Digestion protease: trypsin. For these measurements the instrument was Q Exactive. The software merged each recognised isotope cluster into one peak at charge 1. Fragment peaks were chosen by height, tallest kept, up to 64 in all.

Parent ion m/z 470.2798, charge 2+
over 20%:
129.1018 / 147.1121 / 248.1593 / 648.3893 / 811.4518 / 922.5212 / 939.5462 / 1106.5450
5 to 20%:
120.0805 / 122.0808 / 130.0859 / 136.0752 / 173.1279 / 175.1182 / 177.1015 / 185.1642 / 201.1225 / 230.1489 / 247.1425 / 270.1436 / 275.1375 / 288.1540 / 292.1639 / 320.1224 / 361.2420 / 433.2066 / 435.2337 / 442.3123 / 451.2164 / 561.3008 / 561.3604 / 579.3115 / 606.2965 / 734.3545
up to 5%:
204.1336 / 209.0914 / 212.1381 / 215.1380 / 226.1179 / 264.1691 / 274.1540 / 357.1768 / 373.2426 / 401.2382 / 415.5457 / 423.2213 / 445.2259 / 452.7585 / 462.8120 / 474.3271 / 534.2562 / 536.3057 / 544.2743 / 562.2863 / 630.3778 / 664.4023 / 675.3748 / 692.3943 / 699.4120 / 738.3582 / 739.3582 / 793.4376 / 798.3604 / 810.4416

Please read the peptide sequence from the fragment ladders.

The 2+ precursor at m/z 470.2798 corresponds to a neutral mass of 938.545 Da.

The y series goes from the C-terminus, and its starting value is water plus a proton (19.018):
y1 147.1121: +128.0943 = K
y2 248.1593: +101.0472 = T
y3 361.2420: +113.0827 = L/I
y4 474.3271: +113.0851 = L/I
y5 561.3604: +87.0333 = S
y6 648.3893: +87.0289 = S
y7 811.4518: +163.0625 = Y
Gap between the last y ion and the whole peptide (MH+): 128.10 = K

Beginning at a proton (1.007), read the b ions from the N-terminus:
b2 292.1639: +291.1566 = possibly K + Y
b(n) 579.3115: +287.1476 = possibly M + R
b(n) 692.3943: +113.0828 = L/I
b(n) 793.4376: +101.0433 = T
From: last b ion; to: whole peptide (MH+ - H2O); difference: 128.10 = K

KYSSLITK is the matched peptide, and its calculated mass is 938.544 Da. The masses do not tell L from I, so that choice is not read from the ladders.

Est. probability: 99%
Peak annotations:
y1-H2O	129.1018
y1-NH3	130.0859
imm. Y	136.0752
y1	147.1121
internal SL-CO	173.1279
internal SL	201.1225
internal IT	215.1380
y2-H2O	230.1489
y2	248.1593
a2	264.1691
internal SSL-H2O	270.1436
b2-H2O	274.1540
b2-NH3	275.1375
internal SSL	288.1540
b2	292.1639
y3	361.2420
internal SSLI	401.2382
internal YSSL	451.2164
y4	474.3271
b5-H2O	561.3008
y5	561.3604
b5-NH3	562.2863
b5	579.3115
y6-H2O	630.3778
y6	648.3893
a6	664.4023
b6	692.3943
b7	793.4376
y7	811.4518
precursor	939.5462